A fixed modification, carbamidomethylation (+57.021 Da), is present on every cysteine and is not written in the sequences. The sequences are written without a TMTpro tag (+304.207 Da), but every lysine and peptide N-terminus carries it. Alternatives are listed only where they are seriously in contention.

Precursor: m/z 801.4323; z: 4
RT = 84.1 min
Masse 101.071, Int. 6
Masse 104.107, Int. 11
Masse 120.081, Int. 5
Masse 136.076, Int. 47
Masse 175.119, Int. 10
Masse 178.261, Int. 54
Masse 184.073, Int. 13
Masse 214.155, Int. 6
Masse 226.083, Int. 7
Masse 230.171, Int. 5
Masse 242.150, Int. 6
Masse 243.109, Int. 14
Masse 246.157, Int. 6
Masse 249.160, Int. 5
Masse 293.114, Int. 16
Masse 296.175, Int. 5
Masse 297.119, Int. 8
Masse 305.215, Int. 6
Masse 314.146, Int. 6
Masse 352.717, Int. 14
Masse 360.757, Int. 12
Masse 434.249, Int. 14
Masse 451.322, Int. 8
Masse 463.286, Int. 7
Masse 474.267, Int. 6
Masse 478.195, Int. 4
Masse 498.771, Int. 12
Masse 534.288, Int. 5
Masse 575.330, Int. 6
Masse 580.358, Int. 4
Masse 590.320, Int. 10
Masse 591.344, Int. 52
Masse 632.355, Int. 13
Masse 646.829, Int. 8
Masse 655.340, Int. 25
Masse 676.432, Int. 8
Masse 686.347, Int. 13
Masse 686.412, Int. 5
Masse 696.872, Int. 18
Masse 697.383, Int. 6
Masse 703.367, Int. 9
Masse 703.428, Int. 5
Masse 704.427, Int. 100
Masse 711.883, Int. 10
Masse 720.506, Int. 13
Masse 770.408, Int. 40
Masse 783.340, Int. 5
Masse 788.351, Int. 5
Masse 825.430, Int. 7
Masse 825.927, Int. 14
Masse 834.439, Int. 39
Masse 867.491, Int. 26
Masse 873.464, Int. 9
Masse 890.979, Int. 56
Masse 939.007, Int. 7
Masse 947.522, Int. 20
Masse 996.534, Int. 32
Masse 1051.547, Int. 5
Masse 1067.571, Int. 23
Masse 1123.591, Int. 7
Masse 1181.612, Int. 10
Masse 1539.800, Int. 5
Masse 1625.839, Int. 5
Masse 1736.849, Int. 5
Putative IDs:
1. GTQLYEANQLLQFENNAEDLKR | very strong
Mods: only the fixed ones; Molecular formula: C128[13C]14H226N34[15N]4O45; Theoretical neutral mass: 3201.6915 Da; Matched intensity: 68%; Bond coverage: 16 of 21; Protein match: Spectrin alpha chain, erythrocytic 1 (Spta1, P08032); Location: 678-699
Peak labels:
101.071: imm(Q)
120.081: imm(F)
136.076: imm(Y)
175.119: y1
214.155: int. QL-28
242.150: int. QL
243.109: int. NQ
293.114: int. YE
305.215: intact tag
314.146: int. ANQ
360.757: y3^2+
463.286: b2
478.195: int. YEAN
575.330: y7^2+
591.344: b3
632.355: y8^2+
676.432: a4
686.412: b4-18
696.872: y9^2+
704.427: b4
720.506: y3
770.408: y10^2+
825.430: y11-18^2+
825.927: y11-17^2+
834.439: y11^2+
867.491: b5
890.979: y12^2+
939.007: y13-17^2+
947.522: y13^2+
996.534: b6
1067.571: b7
1181.612: b8
1539.800: y10

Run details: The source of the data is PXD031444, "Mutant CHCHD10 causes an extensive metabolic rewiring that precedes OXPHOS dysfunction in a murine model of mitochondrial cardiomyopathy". Species of origin: Mus musculus. Conditions of this sample: material: heart. The protease used was trypsin. Spectra from Orbitrap Fusion Lumos, fragmentation method HCD.